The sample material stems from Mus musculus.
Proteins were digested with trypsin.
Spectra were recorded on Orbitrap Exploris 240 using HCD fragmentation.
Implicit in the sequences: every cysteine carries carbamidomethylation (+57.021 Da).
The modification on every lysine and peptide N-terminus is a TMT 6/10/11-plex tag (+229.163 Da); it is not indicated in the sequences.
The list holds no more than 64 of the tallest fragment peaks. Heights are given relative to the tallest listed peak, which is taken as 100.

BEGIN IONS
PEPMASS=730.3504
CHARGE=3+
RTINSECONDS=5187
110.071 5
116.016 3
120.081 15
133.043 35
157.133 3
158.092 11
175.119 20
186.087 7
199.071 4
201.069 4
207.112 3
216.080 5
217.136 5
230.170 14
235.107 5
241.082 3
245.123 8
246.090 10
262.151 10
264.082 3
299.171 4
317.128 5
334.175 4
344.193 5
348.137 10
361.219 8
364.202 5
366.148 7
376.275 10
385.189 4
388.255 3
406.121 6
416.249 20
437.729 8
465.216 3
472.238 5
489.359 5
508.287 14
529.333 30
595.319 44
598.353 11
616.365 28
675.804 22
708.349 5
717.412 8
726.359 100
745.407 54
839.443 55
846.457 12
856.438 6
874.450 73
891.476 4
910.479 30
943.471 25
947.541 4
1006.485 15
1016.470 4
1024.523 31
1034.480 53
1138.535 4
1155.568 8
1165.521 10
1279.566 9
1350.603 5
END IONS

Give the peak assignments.
y(1) 175.12
y(2) 262.15
y(3) 361.22
y(4) 508.29
y(5) 595.32
y(6) 726.36
y(7) 839.44
y(8) 910.48
y(9) 1024.52
y(10) 1155.57
b(1) 416.25
b(2) 529.33
b(3) 616.37
b(4) 745.41
b(5) 874.45
b(6) 1034.48
b(7) 1165.52
b(8) 1279.57
b(9) 1350.60
y(1)-NH3 158.09
y(2)-NH3 245.12
y(3)-NH3 344.19
y(6)-H2O 708.35
y(10)-NH3 1138.54
b(3)-H2O 598.35
b(5)-H2O 856.44
b(6)-H2O 1016.47
a(1) 388.26
a(4) 717.41
a(5) 846.46
a(6) 1006.49
internal NA 186.09
internal SF-CO 207.11
internal SF 235.11
internal MN 246.09
internal NAI 299.17
internal MNA 317.13
internal SFV 334.18
internal MSF-H2O 348.14
internal MSF 366.15
internal CMN 406.12
internal MSFV 465.22
imm(F) 120.08
imm(C(cam)) 133.04
tag ion 230.17

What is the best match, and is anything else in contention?
WLSEECMNAIMSFVSR (99%)

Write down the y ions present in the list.
y1, y2, y3, y4, y5, y6, y7, y8, y9 and y10.

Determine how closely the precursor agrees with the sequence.
Calculation gives m/z 730.3512, hence an error of -1.1 ppm.

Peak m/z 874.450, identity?
That's b(5) at m/z 874.450, in other words the first 5 residues (WLSEE), charge 1+.